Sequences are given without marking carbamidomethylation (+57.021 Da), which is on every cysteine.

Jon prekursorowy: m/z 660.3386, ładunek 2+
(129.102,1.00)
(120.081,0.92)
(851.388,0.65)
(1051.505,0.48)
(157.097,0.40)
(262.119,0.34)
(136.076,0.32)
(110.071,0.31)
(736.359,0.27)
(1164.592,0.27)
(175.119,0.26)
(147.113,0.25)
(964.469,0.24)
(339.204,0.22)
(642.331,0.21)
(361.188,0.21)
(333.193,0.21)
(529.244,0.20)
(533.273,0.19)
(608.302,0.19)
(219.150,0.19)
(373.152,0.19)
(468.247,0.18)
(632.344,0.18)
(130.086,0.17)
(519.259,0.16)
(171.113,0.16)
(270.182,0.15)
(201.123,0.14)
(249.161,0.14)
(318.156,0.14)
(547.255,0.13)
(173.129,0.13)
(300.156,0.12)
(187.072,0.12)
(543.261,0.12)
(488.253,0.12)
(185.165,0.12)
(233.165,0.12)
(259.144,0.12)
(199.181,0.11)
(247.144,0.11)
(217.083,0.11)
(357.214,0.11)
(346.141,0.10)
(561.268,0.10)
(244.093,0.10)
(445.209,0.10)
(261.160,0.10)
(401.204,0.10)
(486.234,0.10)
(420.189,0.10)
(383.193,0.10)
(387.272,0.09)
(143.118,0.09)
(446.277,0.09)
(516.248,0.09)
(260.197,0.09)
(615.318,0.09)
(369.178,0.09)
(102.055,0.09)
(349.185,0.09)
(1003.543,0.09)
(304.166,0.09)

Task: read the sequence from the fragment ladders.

From precursor m/z 660.3386 and charge 2+, the neutral mass comes to 1318.663 Da.

y series | from C-terminus | start H2O + H+ (19.018):
y1 175.119: +156.101 = R
y3 349.185: +174.066 = maybe S + S
y? 608.302: +259.117 = a gap, perhaps C(+57.02) + V, or K + M, or M + Q
y? 736.359: +128.057 = Q
y? 851.388: +115.029 = D
y? 964.469: +113.081 = L/I
y? 1051.505: +87.036 = S
y? 1164.592: +113.087 = L/I
From the end of the y ladder to the whole peptide (MH+): 155.08 = L/I with the terminal +42.01

From these steps alone: (+42.01)-LLSLDQ[259.117 Da][174.066 Da]R. L is written for L/I.

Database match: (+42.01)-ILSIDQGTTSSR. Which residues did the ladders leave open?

259.117 = GTT (calculated 259.117)
174.066 = SS (calculated 174.064)
The peptide's calculated mass is 1318.673 Da.

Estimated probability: 90%
Identified fragments: 175.12 y1, 349.19 y3, 608.30 y6, 736.36 y7, 851.39 y8, 964.47 y9, 1051.51 y10, 1164.59 y11, 533.27 y5-H2O